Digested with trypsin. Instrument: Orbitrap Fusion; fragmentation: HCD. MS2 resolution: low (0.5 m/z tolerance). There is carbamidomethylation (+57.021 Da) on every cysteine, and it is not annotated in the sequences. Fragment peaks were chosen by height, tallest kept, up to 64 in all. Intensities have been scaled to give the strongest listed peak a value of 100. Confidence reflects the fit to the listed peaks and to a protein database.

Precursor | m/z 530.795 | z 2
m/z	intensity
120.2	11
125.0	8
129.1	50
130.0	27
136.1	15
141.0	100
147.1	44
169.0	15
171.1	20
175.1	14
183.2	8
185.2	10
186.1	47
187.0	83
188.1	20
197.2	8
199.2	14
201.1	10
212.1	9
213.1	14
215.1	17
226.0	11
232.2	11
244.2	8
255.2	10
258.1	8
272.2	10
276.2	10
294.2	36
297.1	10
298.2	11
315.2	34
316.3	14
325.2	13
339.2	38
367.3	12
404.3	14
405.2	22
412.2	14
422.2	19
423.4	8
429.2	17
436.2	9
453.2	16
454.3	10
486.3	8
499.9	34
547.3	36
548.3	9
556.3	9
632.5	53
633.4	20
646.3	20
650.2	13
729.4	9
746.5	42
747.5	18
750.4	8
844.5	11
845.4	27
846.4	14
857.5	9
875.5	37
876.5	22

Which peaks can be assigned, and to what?
129.1 -> y1-H2O | 147.1 -> y1 | 258.1 -> y2-H2O | 276.2 -> y2 | 297.1 -> b2-H2O | 298.2 -> b2-NH3 | 315.2 -> b2 | 325.2 -> y6^2 | 404.3 -> y3 | 412.2 -> b3 | 746.5 -> y7 | 747.5 -> y7 iso1 | 857.5 -> y8-NH3

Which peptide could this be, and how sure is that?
{"WKPTSGKEK": "99%"}

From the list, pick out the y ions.
y1, y2, y3, y6 and y7.

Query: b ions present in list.
b2 and b3.

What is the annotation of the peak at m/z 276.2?
The ion at m/z 276.2 is y2, corresponding to the last 2 residues (EK), charge 1+.

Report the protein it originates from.
High mobility group protein B3 (A0A8D0JVZ1), residues 49 to 57 (not unique: other genes encoding it, 3).